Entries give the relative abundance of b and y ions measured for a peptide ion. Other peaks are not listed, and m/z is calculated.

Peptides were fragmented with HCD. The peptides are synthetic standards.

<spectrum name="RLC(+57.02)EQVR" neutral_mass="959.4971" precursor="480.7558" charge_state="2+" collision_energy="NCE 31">
<peaks>
<p mz="175.1190" intensity="1.00" label="y1"/>
<p mz="687.3243" intensity="0.66" label="b5"/>
<p mz="804.4033" intensity="0.45" label="y6"/>
<p mz="786.3927" intensity="0.45" label="b6"/>
<p mz="559.2657" intensity="0.36" label="b4"/>
<p mz="691.3192" intensity="0.27" label="y5"/>
<p mz="402.2459" intensity="0.19" label="y3"/>
<p mz="430.2231" intensity="0.13" label="b3"/>
<p mz="270.1924" intensity="0.09" label="b2"/>
</peaks>
</spectrum>

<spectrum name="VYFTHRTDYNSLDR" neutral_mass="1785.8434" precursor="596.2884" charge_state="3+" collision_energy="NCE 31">
<peaks>
<p mz="762.8631" intensity="1.00" label="y12^2+"/>
<p mz="689.3289" intensity="0.39" label="y11^2+"/>
<p mz="844.3948" intensity="0.37" label="y13^2+"/>
<p mz="263.1390" intensity="0.16" label="b2"/>
<p mz="638.8051" intensity="0.15" label="y10^2+"/>
<p mz="175.1190" intensity="0.11" label="y1"/>
<p mz="767.3682" intensity="0.08" label="y6"/>
<p mz="570.2756" intensity="0.05" label="y9^2+"/>
<p mz="604.3049" intensity="0.03" label="y5"/>
<p mz="510.7485" intensity="0.03" label="b8^2+"/>
<p mz="490.2620" intensity="0.03" label="y4"/>
<p mz="983.4429" intensity="0.02" label="y8"/>
<p mz="511.2551" intensity="0.02" label="b4"/>
<p mz="882.3952" intensity="0.01" label="y7"/>
<p mz="649.3016" intensity="0.01" label="b10^2+"/>
<p mz="403.2299" intensity="0.01" label="y3"/>
<p mz="410.2074" intensity="0.01" label="b3"/>
<p mz="290.1459" intensity="0.01" label="y2"/>
<p mz="806.8732" intensity="0.01" label="b13^2+"/>
</peaks>
</spectrum>

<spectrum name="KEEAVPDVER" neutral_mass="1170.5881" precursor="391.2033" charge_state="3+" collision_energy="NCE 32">
<peaks>
<p mz="518.2569" intensity="1.00" label="y4"/>
<p mz="615.3097" intensity="0.85" label="y5"/>
<p mz="403.2299" intensity="0.75" label="y3"/>
<p mz="175.1190" intensity="0.71" label="y1"/>
<p mz="458.2245" intensity="0.45" label="b4"/>
<p mz="308.1585" intensity="0.36" label="y5^2+"/>
<p mz="557.2930" intensity="0.16" label="b5"/>
<p mz="258.1448" intensity="0.14" label="b2"/>
<p mz="304.1616" intensity="0.13" label="y2"/>
<p mz="387.1874" intensity="0.07" label="b3"/>
</peaks>
</spectrum>

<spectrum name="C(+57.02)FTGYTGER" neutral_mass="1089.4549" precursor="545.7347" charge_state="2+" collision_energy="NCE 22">
<peaks>
<p mz="783.3632" intensity="1.00" label="y7"/>
<p mz="682.3155" intensity="0.42" label="y6"/>
<p mz="308.1064" intensity="0.38" label="b2"/>
<p mz="409.1540" intensity="0.17" label="b3"/>
<p mz="462.2307" intensity="0.15" label="y4"/>
<p mz="625.2940" intensity="0.10" label="y5"/>
<p mz="361.1830" intensity="0.07" label="y3"/>
<p mz="930.4316" intensity="0.05" label="y8"/>
<p mz="175.1190" intensity="0.04" label="y1"/>
<p mz="392.1852" intensity="0.04" label="y7^2+"/>
<p mz="629.2388" intensity="0.02" label="b5"/>
<p mz="466.1755" intensity="0.01" label="b4"/>
</peaks>
</spectrum>

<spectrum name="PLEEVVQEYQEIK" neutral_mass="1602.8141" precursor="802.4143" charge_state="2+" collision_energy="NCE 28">
<peaks>
<p mz="469.2293" intensity="1.00" label="b4"/>
<p mz="469.2349" intensity="1.00" label="y7^2+"/>
<p mz="1036.5310" intensity="0.93" label="y8"/>
<p mz="211.1441" intensity="0.87" label="b2"/>
<p mz="340.1867" intensity="0.72" label="b3"/>
<p mz="568.2977" intensity="0.69" label="b5"/>
<p mz="568.3033" intensity="0.69" label="y9^2+"/>
<p mz="937.4625" intensity="0.68" label="y7"/>
<p mz="1393.6846" intensity="0.52" label="y11"/>
<p mz="680.3614" intensity="0.35" label="y5"/>
<p mz="809.4039" intensity="0.34" label="y6"/>
<p mz="1264.6420" intensity="0.34" label="y10"/>
<p mz="1135.5994" intensity="0.32" label="y9"/>
<p mz="667.3661" intensity="0.29" label="b6"/>
<p mz="147.1128" intensity="0.24" label="y1"/>
<p mz="389.2395" intensity="0.21" label="y3"/>
<p mz="260.1969" intensity="0.20" label="y2"/>
<p mz="517.2980" intensity="0.15" label="y4"/>
<p mz="924.4673" intensity="0.14" label="b8"/>
<p mz="795.4247" intensity="0.12" label="b7"/>
<p mz="1506.7687" intensity="0.11" label="y12"/>
<p mz="1344.6318" intensity="0.09" label="b11"/>
<p mz="697.3459" intensity="0.04" label="y11^2+"/>
</peaks>
</spectrum>

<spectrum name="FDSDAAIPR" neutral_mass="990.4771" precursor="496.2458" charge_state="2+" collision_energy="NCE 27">
<peaks>
<p mz="729.3890" intensity="1.00" label="y7"/>
<p mz="263.1026" intensity="0.49" label="b2"/>
<p mz="844.4159" intensity="0.44" label="y8"/>
<p mz="527.3300" intensity="0.43" label="y5"/>
<p mz="456.2929" intensity="0.36" label="y4"/>
<p mz="272.1717" intensity="0.36" label="y2"/>
<p mz="642.3569" intensity="0.27" label="y6"/>
<p mz="385.2558" intensity="0.17" label="y3"/>
<p mz="350.1347" intensity="0.07" label="b3"/>
<p mz="465.1616" intensity="0.06" label="b4"/>
<p mz="607.2358" intensity="0.05" label="b6"/>
<p mz="536.1987" intensity="0.04" label="b5"/>
<p mz="175.1190" intensity="0.03" label="y1"/>
<p mz="720.3199" intensity="0.02" label="b7"/>
<p mz="264.1686" intensity="0.01" label="y5^2+"/>
<p mz="365.1981" intensity="0.01" label="y7^2+"/>
<p mz="422.7116" intensity="0.01" label="y8^2+"/>
<p mz="321.6821" intensity="0.01" label="y6^2+"/>
</peaks>
</spectrum>

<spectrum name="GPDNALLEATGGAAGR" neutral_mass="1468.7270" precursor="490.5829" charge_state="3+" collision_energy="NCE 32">
<peaks>
<p mz="155.0815" intensity="1.00" label="b2"/>
<p mz="431.2361" intensity="1.00" label="y5"/>
<p mz="270.1085" intensity="0.74" label="b3"/>
<p mz="303.1775" intensity="0.54" label="y3"/>
<p mz="488.2576" intensity="0.50" label="y6"/>
<p mz="175.1190" intensity="0.39" label="y1"/>
<p mz="374.2146" intensity="0.37" label="y4"/>
<p mz="455.1885" intensity="0.29" label="b5"/>
<p mz="568.2725" intensity="0.23" label="b6"/>
<p mz="384.1514" intensity="0.21" label="b4"/>
<p mz="232.1404" intensity="0.19" label="y2"/>
<p mz="589.3052" intensity="0.18" label="y7"/>
<p mz="681.3566" intensity="0.10" label="b7"/>
<p mz="789.3849" intensity="0.08" label="y9"/>
<p mz="810.3992" intensity="0.07" label="b8"/>
<p mz="660.3423" intensity="0.07" label="y8"/>
<p mz="187.6110" intensity="0.04" label="y4^2+"/>
</peaks>
</spectrum>

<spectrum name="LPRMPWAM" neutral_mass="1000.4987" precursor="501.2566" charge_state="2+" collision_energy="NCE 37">
<peaks>
<p mz="150.0583" intensity="1.00" label="y1"/>
<p mz="781.4178" intensity="0.50" label="b6"/>
<p mz="888.4219" intensity="0.34" label="y7"/>
<p mz="221.0954" intensity="0.30" label="y2"/>
<p mz="498.2857" intensity="0.28" label="b4"/>
<p mz="852.4549" intensity="0.26" label="b7"/>
<p mz="367.2452" intensity="0.19" label="b3"/>
<p mz="249.6465" intensity="0.14" label="b4^2+"/>
<p mz="426.7311" intensity="0.11" label="b7^2+"/>
<p mz="595.3384" intensity="0.07" label="b5"/>
<p mz="791.3691" intensity="0.07" label="y6"/>
<p mz="391.2125" intensity="0.05" label="b6^2+"/>
<p mz="298.1729" intensity="0.05" label="b5^2+"/>
<p mz="504.2275" intensity="0.03" label="y4"/>
<p mz="211.1441" intensity="0.02" label="b2"/>
<p mz="635.2680" intensity="0.02" label="y5"/>
</peaks>
</spectrum>

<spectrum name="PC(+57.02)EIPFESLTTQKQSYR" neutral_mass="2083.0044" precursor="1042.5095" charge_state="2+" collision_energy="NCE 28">
<peaks>
<p mz="1584.8016" intensity="1.00" label="y13"/>
<p mz="387.1333" intensity="0.47" label="b3"/>
<p mz="500.2173" intensity="0.29" label="b4"/>
<p mz="792.9045" intensity="0.22" label="y13^2+"/>
<p mz="258.0907" intensity="0.13" label="b2"/>
<p mz="1211.6378" intensity="0.09" label="y10"/>
<p mz="1011.5218" intensity="0.09" label="y8"/>
<p mz="1340.6804" intensity="0.07" label="y11"/>
<p mz="910.4741" intensity="0.06" label="y7"/>
<p mz="1487.7489" intensity="0.06" label="y12"/>
<p mz="849.4465" intensity="0.05" label="y14^2+"/>
</peaks>
</spectrum>

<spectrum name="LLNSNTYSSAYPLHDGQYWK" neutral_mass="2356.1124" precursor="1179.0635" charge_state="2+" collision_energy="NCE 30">
<peaks>
<p mz="1143.5582" intensity="1.00" label="y9"/>
<p mz="933.4213" intensity="0.29" label="y7"/>
<p mz="681.3355" intensity="0.28" label="y5"/>
<p mz="796.3624" intensity="0.23" label="y6"/>
<p mz="1306.6215" intensity="0.21" label="y10"/>
<p mz="333.1921" intensity="0.20" label="y2"/>
<p mz="1551.7227" intensity="0.19" label="y13"/>
<p mz="227.1754" intensity="0.17" label="b2"/>
<p mz="1377.6586" intensity="0.13" label="y11"/>
<p mz="1464.6907" intensity="0.13" label="y12"/>
<p mz="341.2183" intensity="0.12" label="b3"/>
<p mz="496.2554" intensity="0.11" label="y3"/>
<p mz="1065.9794" intensity="0.05" label="y18^2+"/>
<p mz="1714.7860" intensity="0.05" label="y14"/>
<p mz="1008.9579" intensity="0.04" label="y17^2+"/>
<p mz="1046.5054" intensity="0.04" label="y8"/>
<p mz="147.1128" intensity="0.04" label="y1"/>
<p mz="643.3409" intensity="0.04" label="b6"/>
<p mz="965.4420" intensity="0.04" label="y16^2+"/>
</peaks>
</spectrum>

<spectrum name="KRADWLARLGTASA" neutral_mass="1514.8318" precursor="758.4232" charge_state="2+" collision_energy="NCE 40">
<peaks>
<p mz="471.2674" intensity="1.00" label="b4"/>
<p mz="1045.5789" intensity="0.76" label="y10"/>
<p mz="177.0870" intensity="0.35" label="y2"/>
<p mz="1231.6429" intensity="0.29" label="y12"/>
<p mz="285.2033" intensity="0.26" label="b2"/>
<p mz="1160.6058" intensity="0.26" label="y11"/>
<p mz="859.4996" intensity="0.24" label="y9"/>
<p mz="841.4679" intensity="0.21" label="b7"/>
<p mz="746.4155" intensity="0.19" label="y8"/>
<p mz="499.2881" intensity="0.16" label="b8^2+"/>
<p mz="770.4308" intensity="0.16" label="b6"/>
<p mz="675.3784" intensity="0.16" label="y7"/>
<p mz="657.3467" intensity="0.14" label="b5"/>
<p mz="694.3757" intensity="0.09" label="y13^2+"/>
<p mz="713.8993" intensity="0.07" label="b13^2+"/>
<p mz="356.2405" intensity="0.07" label="b3"/>
<p mz="670.3833" intensity="0.04" label="b12^2+"/>
<p mz="584.3409" intensity="0.03" label="b10^2+"/>
<p mz="248.1241" intensity="0.03" label="y3"/>
</peaks>
</spectrum>